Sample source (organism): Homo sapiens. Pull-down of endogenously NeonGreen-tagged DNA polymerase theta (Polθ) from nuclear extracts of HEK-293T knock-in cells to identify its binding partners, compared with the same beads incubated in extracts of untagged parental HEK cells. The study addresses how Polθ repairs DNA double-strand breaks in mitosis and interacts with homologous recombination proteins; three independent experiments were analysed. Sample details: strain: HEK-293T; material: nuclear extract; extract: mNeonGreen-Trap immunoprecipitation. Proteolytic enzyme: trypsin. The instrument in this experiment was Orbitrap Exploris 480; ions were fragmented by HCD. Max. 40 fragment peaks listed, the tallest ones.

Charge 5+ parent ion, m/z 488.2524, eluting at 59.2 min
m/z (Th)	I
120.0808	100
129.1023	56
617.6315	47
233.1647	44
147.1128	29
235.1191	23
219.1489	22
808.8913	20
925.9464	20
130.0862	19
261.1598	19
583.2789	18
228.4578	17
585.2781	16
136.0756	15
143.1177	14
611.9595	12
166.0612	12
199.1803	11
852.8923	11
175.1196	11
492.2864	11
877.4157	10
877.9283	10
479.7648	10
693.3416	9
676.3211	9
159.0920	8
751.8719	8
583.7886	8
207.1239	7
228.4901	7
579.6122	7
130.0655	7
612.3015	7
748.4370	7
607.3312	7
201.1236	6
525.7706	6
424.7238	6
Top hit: IFVGGIPHNCGETELREYFKK (90%)
Modified residues: none; Elemental formula: C111H169N29O31S; Monoisotopic mass: 2436.2260 Da; Backbone bonds with an ion: 9 of 20; Order not shown by the fragments: I1-F2, G4-I6, C10-E12, T13-E14, L15-K20
Annotated peaks:
- 147.1128: y1+
- 492.2864: y7++
- 607.3312: y9++
- 751.8719: y12++
- 808.8913: y13++
- 877.4157: y14++
- 585.2781: y14+++
- 925.9464: y15++
- 617.6315: y15+++
- 693.3416: y18+++
- 261.1598: b2+
- 129.1023: y1-H2O+
- 130.0862: y1-NH3+
- 233.1647: a2+
- 207.1239: int PH-CO
- 235.1191: int PH
- 120.0808: imm. F
- 136.0756: imm. Y